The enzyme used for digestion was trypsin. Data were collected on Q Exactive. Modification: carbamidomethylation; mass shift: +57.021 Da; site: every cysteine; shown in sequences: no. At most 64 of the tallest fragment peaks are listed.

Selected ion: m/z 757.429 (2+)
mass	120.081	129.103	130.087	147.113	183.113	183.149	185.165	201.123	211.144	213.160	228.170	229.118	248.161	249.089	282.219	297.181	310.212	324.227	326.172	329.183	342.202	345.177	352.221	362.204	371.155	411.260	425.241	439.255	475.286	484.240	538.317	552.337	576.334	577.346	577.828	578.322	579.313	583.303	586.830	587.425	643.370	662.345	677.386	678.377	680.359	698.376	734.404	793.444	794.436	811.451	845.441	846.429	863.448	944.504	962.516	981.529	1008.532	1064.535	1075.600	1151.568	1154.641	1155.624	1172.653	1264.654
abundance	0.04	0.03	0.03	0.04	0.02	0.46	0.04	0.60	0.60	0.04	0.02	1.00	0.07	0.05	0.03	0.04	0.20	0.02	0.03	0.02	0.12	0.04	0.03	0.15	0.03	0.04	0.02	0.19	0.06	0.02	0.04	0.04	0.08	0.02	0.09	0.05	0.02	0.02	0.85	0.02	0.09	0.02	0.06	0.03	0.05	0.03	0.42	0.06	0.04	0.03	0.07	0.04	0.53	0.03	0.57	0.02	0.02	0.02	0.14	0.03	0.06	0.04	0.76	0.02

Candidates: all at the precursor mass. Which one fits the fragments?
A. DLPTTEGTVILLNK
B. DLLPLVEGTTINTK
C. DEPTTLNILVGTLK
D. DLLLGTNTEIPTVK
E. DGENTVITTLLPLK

Candidate B, DLLPLVEGTTINTK. Matches (b and y ions) = 4 for A, 17 for B, 1 for C, 6 for D and 1 for E.

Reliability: 99%
Interpreted peaks: 129.103 y1-H2O, 130.087 y1-NH3, 147.113 y1, 183.149 internal LP-CO, 185.165 internal LV-CO, 201.123 a2, 211.144 internal LP, 213.160 internal LV, 229.118 b2, 248.161 y2, 310.212 internal PLV, 324.227 internal LLP, 329.183 internal TIN, 342.202 b3, 345.177 y3-NH3, 362.204 y3, 411.260 a4, 439.255 b4, 475.286 y4, 552.337 b5, 576.334 y5, 577.828 y11-H2O^2, 578.322 y11-NH3^2, 586.830 y11^2, 643.370 y12^2, 677.386 y6, 734.404 y7, 845.441 y8-H2O, 846.429 y8-NH3, 863.448 y8, 944.504 y9-H2O, 962.516 y9, 1075.600 y10, 1154.641 y11-H2O, 1155.624 y11-NH3, 1172.653 y11